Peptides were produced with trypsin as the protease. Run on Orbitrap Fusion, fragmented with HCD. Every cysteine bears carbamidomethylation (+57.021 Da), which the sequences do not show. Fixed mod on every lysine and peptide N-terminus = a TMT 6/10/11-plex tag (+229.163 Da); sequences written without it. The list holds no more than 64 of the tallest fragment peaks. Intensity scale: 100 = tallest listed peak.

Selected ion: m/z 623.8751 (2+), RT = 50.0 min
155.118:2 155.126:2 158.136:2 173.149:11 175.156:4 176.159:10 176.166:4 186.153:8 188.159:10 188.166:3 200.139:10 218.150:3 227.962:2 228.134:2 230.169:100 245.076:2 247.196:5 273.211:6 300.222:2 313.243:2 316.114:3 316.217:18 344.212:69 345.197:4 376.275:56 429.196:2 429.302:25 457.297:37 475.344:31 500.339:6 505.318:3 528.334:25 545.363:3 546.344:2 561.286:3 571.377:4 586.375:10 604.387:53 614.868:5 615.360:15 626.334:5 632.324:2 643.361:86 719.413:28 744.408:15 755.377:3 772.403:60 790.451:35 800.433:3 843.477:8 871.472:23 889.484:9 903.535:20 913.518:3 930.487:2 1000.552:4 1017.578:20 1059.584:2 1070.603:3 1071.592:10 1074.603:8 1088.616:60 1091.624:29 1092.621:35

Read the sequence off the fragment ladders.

For precursor m/z 623.8751 and charge 2+: neutral mass 1245.736 Da.

Reading the y ions from the C-terminus, with water plus a proton (19.018) as the start:
y1 376.275: +357.257 = K(+229.16)
y2 475.344: +99.069 = V
y3 604.387: +129.043 = E
y4 719.413: +115.026 = D
y5 790.451: +71.038 = A
y6 903.535: +113.084 = L/I
What remains between the final y ion and the whole peptide (MH+)? 343.21 = N with the terminal +229.16

b fragments, read from the N-terminus, starting with one proton (1.007):
b1 344.212: +343.205 = N with the terminal +229.16
b2 457.297: +113.085 = L/I
b3 528.334: +71.037 = A
b4 643.361: +115.027 = D
b5 772.403: +129.042 = E
b6 871.472: +99.069 = V
From the final b ion to the full peptide (MH+, water subtracted): 357.26 = K(+229.16)

The peptide in the match is NLADEVK, at 1245.733 Da by calculation. Note that the steps do not separate L from I.

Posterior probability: 99%
Labelled peaks: whole tag (230.169), b4+ (643.361), b1+ (344.212), b5+ (772.403), y1+ (376.275), y3+ (604.387), b2+ (457.297), y5+ (790.451), y2+ (475.344), y4+ (719.413), a2+ (429.302), b3+ (528.334), b6+ (871.472), y6+ (903.535), a1+ (316.217), a5+ (744.408), precursor-NH3++ (615.360), y3-H2O+ (586.375), a6+ (843.477), a3+ (500.339), precursor-H2O++ (614.868), b4-NH3+ (626.334), internal ADE (316.114), b5-NH3+ (755.377), internal DE (245.076), internal LADE (429.196)